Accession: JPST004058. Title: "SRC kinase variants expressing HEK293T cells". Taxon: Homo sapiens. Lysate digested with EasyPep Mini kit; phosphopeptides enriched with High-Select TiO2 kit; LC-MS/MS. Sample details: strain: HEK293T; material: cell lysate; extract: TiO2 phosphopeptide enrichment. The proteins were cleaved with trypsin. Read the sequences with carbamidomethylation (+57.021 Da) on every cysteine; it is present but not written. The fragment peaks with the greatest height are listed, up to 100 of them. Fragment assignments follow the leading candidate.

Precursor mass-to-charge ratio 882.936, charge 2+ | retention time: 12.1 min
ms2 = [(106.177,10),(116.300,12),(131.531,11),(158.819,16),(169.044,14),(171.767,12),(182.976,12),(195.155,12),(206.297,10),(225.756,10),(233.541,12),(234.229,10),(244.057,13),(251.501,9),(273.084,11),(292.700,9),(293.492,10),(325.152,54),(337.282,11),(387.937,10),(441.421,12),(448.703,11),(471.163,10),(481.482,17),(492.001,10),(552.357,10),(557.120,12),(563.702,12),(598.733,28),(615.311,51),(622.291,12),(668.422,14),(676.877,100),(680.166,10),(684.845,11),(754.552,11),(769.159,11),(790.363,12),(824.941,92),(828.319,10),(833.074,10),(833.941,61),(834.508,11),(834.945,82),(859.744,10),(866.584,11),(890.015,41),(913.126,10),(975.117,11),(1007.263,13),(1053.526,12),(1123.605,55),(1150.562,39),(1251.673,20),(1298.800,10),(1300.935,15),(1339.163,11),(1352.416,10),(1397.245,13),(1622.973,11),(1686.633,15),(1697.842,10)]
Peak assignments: 615.31 -> y5, 1150.56 -> b9, 833.94 -> prec-H3PO4++
Hits:
#1 LRES[Phospho]ERVTVETHTK - speculative
#2 TSQVGAASAPAKES[Phospho]PRK - speculative
#3 LRESERVTVETHT[Phospho]K - speculative
Measured neutral mass: 1763.857 Da